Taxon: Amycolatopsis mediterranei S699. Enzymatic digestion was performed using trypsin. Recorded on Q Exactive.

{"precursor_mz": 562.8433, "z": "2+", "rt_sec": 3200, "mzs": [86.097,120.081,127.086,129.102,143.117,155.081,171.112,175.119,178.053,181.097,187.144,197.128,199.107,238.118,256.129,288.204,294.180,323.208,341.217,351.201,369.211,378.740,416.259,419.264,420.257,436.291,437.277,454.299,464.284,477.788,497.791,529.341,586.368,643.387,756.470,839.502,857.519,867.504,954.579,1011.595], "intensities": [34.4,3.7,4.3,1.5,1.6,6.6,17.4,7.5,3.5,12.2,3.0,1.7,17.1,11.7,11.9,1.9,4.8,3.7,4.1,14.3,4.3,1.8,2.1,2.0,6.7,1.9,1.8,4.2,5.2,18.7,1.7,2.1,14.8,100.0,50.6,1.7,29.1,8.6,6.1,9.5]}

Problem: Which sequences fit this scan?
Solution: LGPTLGGLQLR, probability 99%

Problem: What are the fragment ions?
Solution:
mz,ion
86.097,immonium L/I
127.086,int GP-CO
143.117,a2
155.081,int GP
171.112,b2
175.119,y1
181.097,int PT-H2O
199.107,int PT
238.118,int GPT-H2O
256.129,int GPT
288.204,y2
341.217,a4
351.201,b4-H2O
369.211,b4
378.740,y7++
416.259,y3
420.257,y8-H2O++
464.284,b5-H2O
477.788,y9++
497.791,y10-NH3++
529.341,y4
586.368,y5
643.387,y6
756.470,y7
839.502,y8-H2O
857.519,y8
954.579,y9
1011.595,y10

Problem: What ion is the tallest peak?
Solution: You are looking at y6 at m/z 643.387, which corresponds to the last 6 residues (GGLQLR), charge 1+.

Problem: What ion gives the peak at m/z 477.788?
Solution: The annotation at m/z 477.788 is y9++, which stands for the last 9 residues (PTLGGLQLR), charge 2+.

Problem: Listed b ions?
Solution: b2 and b4.